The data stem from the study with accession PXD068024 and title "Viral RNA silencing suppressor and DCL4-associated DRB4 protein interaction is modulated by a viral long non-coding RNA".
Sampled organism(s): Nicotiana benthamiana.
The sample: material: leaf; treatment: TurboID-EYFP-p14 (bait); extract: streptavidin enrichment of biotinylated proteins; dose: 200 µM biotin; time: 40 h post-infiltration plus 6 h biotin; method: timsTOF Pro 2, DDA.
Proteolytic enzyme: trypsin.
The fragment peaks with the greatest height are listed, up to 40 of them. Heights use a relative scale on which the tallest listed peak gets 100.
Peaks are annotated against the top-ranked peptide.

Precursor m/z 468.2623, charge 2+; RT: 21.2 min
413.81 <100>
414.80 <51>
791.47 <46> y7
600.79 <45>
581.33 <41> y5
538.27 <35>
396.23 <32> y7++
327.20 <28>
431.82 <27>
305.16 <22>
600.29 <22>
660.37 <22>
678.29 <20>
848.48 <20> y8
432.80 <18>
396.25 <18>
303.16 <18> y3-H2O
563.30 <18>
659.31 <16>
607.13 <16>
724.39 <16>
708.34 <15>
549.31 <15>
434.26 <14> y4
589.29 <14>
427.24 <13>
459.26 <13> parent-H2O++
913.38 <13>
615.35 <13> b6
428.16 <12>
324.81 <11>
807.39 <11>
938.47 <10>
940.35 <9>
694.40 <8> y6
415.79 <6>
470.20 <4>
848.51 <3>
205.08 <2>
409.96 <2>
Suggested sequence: SGPLFISSK
Chance of being right: 70%
Competing matches: SGPLFLSSK [30%]
Measured neutral mass: 934.510 Da